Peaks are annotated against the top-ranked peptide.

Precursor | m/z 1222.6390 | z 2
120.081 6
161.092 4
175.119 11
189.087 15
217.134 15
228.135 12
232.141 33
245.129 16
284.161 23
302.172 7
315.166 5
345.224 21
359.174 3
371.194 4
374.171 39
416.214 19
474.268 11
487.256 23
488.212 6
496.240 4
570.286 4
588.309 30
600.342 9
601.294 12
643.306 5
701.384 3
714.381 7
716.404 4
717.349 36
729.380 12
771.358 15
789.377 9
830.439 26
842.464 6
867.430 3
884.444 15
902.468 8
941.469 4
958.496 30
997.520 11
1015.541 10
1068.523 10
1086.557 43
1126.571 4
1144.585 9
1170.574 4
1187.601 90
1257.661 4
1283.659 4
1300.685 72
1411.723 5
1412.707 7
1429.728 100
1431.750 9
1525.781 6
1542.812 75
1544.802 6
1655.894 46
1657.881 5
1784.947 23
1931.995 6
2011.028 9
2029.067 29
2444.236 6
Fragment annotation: y1 +R 175.12, y2 +G 232.14, y3 +L 345.22, y4 +E 474.27, y5 +N 588.31, y6 +E 717.35, y7 +I 830.44, y8 +Q 958.50, y9 +Q 1086.56, y10 +T 1187.60, y11 +L 1300.69, y12 +E 1429.73, y13 +L 1542.81, y14 +L 1655.89, y15 +E 1784.95, y16 +F 1932.00, y17 +P 2029.07, b2 +TS 189.09, b3 +L 302.17, b4 +N 416.21, b7 +PFE 789.38, b8 +L 902.47, b9 +L 1015.54, b10 +E 1144.59, b11 +L 1257.66, y8-NH3 941.47, y10-NH3 1170.57, y11-NH3 1283.66, y12-H2O 1411.72, y12-NH3 1412.71, y13-NH3 1525.78, y17-H2O 2011.03, b3-H2O 284.16, b5-NH3 496.24, b6-NH3 643.31, b7-H2O 771.36, b8-H2O 884.44, b10-H2O 1126.57, a2 161.09, int PF-CO 217.13, int LN 228.14, int PF 245.13, int SLN 315.17, int QIE 371.19, int PFE 374.17, int PFEL 487.26, int NPFE 488.21, int PFELL 600.34, int PFELLE 729.38, immonium F 120.08
Call: TSLNPFELLELTQQIENELGR (0.99)
Theoretical neutral mass: 2443.2595 Da; Bond coverage: 19 of 20; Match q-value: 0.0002; From protein: 2-amino-4-hydroxy-6-hydroxymethyldihydropteridine pyrophosphokinase (folK, P29252); Residues the ladder does not order: T1-S2

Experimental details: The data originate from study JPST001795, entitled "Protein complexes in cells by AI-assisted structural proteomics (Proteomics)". Sample from Bacillus subtilis subsp. subtilis str. 168. In-cell crosslinking mass spectrometry (DSSO crosslinker) and co-fractionation mass spectrometry were combined to identify protein–protein interactions in Bacillus subtilis 168. The interactions were then modelled with AlphaFold-Multimer. A whole-cell label-free proteome of untreated cells was used to estimate protein abundance. The sample: strain: 168. Digestion enzyme: trypsin. The peptides were measured on Q Exactive.